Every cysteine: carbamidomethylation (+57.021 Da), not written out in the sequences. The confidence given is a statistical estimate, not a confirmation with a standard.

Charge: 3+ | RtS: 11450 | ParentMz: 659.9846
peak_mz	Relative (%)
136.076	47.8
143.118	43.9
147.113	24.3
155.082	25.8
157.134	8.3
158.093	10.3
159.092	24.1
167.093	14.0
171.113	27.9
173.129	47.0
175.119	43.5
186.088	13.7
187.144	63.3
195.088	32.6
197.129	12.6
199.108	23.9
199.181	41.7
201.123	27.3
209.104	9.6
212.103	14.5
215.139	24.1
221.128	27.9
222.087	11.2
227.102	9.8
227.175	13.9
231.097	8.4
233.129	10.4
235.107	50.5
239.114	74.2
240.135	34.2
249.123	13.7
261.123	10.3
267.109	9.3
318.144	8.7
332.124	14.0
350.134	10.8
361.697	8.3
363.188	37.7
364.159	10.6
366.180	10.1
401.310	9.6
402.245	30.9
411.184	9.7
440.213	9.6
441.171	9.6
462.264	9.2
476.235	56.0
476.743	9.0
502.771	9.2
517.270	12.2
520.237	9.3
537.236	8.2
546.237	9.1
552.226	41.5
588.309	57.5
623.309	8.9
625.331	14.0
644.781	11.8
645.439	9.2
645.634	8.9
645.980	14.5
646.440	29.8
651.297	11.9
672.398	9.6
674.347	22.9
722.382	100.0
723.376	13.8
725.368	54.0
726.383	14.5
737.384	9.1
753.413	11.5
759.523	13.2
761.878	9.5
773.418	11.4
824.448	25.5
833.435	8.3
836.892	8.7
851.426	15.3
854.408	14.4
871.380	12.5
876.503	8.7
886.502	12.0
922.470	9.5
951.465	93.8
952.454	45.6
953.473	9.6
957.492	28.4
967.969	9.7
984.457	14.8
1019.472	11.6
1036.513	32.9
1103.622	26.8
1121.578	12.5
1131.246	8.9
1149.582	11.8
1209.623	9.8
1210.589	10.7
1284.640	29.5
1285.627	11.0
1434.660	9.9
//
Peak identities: 175.119 y1 +R; 402.245 y3 +NL; 517.270 y4 +D; 588.309 y5 +A; 725.368 y6 +H; 363.188 y6(2+); 854.408 y7 +E; 951.465 y8 +P; 476.235 y8(2+); 1121.578 y10 +GI; 1284.640 y11 +Y; 158.093 y1-NH3; 364.159 int(PEH); 366.180 int(EHV); 136.076 imm(Y)
Match: [Carbamyl]-PGMEHVYGIPEHADNLR
How sure: 90%
Modified residues: carbamylation on the N-terminus
Calculated mass: 1976.9163 Da
Precursor error: +7.9 ppm
Backbone bonds with an ion: 9 of 16
Source protein: Neutral alpha-glucosidase AB (GANAB, Q14697)
Protein's organism: Homo sapiens
Precursor neutral mass: 1976.932 Da
Residues whose order the peaks leave open: P1-V6, G8-I9, N15-L16

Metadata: Biological source: Homo sapiens. Sample conditions: material: colon mucosa biopsy; clinical group: rheumatoid arthritis, gastrointestinal healthy; method: label-free LC-MS/MS, Q Exactive Plus, positive DDA. Which fragmentation method? HCD.